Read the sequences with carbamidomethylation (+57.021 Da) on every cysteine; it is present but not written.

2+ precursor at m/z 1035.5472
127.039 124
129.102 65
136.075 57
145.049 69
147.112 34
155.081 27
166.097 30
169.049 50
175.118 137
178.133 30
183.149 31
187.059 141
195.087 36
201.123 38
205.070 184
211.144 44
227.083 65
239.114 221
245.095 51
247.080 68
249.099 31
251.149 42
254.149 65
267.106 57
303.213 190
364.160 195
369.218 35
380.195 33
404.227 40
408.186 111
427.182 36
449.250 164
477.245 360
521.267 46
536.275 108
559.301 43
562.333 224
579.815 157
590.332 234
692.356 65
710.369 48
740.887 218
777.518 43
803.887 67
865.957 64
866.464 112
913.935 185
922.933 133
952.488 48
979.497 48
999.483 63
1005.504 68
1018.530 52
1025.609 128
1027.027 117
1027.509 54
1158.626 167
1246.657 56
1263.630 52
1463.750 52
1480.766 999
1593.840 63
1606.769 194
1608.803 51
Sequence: IPEHLPHQIASHSVTTFR
ID confidence: 99%
Alternative assignments: none
Modified residues: none; Molecular formula: C93H144N28O26; Error: -0.4 ppm; Stretches of unproven order: I1-P2, A10-F17
What each peak is: 175.118: y1; 183.149: a2; 211.144: b2; 364.160: int(PEH); 380.195: int(EHL); 449.250: a4; 477.245: b4; 562.333: a5; 590.332: b5; 692.356: y12++; 740.887: y13++; 865.957: y15++; 866.464: y15++ isotope; 952.488: b8; 1005.504: y9; 1027.027: prec-NH3++; 1246.657: y11; 1463.750: y13-NH3; 1480.766: y13; 1593.840: y14

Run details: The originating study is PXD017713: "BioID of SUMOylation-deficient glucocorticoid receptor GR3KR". organism=Homo sapiens. Sample conditions: strain: Flp-In 293 T-REx; material: cells; genotype: BirA*-GR3KR SUMOylation-deficient glucocorticoid receptor (K277,293,703R), tetracycline-inducible; treatment: dexamethasone; time: 6 h; extract: Strep-Tactin biotin pull-down. Enzyme: trypsin. Recorded with HCD fragmentation (instrument: LTQ Orbitrap Elite).